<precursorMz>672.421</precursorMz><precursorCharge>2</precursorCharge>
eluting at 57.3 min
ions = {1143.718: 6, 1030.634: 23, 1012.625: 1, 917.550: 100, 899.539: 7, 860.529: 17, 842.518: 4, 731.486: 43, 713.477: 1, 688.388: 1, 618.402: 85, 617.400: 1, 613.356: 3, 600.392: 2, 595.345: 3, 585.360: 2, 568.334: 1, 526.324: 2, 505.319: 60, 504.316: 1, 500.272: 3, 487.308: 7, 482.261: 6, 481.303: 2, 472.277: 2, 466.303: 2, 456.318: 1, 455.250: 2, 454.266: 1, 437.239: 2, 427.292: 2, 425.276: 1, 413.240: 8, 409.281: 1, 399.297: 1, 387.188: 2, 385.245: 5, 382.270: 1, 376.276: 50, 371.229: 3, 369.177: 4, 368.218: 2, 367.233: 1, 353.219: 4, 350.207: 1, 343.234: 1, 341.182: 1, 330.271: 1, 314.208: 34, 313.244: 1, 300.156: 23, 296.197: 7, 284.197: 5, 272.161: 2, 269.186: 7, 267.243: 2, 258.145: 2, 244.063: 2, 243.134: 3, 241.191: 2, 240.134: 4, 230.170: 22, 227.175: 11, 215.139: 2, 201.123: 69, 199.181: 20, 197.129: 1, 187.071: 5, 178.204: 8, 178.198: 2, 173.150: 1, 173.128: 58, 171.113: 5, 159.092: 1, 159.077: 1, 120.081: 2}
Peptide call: SILIGEILEK[+229.1629] - confident, 99%
Mods: a TMT 6/10/11-plex tag on K10 | Elemental formula: C59[13C]4H111N12[15N]O18 | Monoisotopic mass: 1342.8275 Da | Matched intensity: 88% | Species: Mus musculus | Neutral mass: 1342.827 Da
Ion assignments:
ion	m/z
y1	376.276
y2	505.319
y3	618.402
y4	731.486
y5	860.529
y6	917.550
y7	1030.634
y8	1143.718
b2	201.123
b3	314.208
b4	427.292
b6	613.356
y2-H2O	487.308
y3-H2O	600.392
y4-H2O	713.477
y5-H2O	842.518
y6-H2O	899.539
y7-H2O	1012.625
b3-H2O	296.197
b4-H2O	409.281
b5-H2O	466.303
b6-H2O	595.345
a2	173.128
a4	399.297
a6	585.360
internal-GE-CO	159.077
internal-IG	171.113
internal-GE	187.071
internal-IL-CO	199.181
internal-EI-CO	215.139
internal-IL	227.175
internal-EI	243.134
internal-LIG	284.197
internal-IGE	300.156
internal-LIGE	413.240
intact tag	230.170

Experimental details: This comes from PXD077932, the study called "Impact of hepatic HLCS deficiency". Source species: Mus musculus. Sample conditions: run type: fraction series; material: liver; genotype: Hlcs floxed; time: 24 h fasted; tmt mix: eGFP-injected control and iCre-injected Hlcs liver knockout; fraction: 2. The proteins had been digested by trypsin. MS instrument: Orbitrap Fusion Lumos | fragmentation: HCD.